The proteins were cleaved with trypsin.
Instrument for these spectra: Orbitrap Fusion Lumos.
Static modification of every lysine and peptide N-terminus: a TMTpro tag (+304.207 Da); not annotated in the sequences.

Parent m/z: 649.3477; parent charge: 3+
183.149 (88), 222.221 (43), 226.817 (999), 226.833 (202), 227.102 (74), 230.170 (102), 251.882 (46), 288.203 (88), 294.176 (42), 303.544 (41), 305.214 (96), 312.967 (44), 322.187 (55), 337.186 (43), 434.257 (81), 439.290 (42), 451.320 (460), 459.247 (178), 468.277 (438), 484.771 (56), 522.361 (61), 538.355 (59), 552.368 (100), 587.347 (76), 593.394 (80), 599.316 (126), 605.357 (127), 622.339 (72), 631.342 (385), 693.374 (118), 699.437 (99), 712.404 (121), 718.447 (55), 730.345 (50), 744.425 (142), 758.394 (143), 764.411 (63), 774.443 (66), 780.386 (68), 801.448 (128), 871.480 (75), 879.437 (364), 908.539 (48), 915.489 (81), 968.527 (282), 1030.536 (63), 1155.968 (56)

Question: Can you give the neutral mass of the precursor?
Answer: Neutral mass: 1945.021 Da; formula: (m/z − 1.00728) × 3.

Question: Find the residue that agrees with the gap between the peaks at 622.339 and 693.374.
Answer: The interval measures 71.035 and matches alanine (A), residue mass 71.037.

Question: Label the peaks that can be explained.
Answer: 322.187 (y2); 459.247 (y3); 758.394 (y6); 871.480 (y7); 968.527 (y8); 484.771 (y8^2+); 434.257 (b1); 622.339 (b3); 693.374 (b4); 764.411 (b5); 879.437 (b6); 305.214 (intact tag)

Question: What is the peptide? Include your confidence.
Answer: ETSAADVPLAIDHFR
How sure: 99%

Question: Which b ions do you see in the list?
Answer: b1, b3, b4, b5 and b6.

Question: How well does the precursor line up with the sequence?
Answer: m/z calculated: 649.3483. Resulting error: -0.9 ppm.

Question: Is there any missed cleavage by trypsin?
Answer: The peptide contains none.

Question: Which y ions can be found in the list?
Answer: y2, y3, y6, y7 and y8.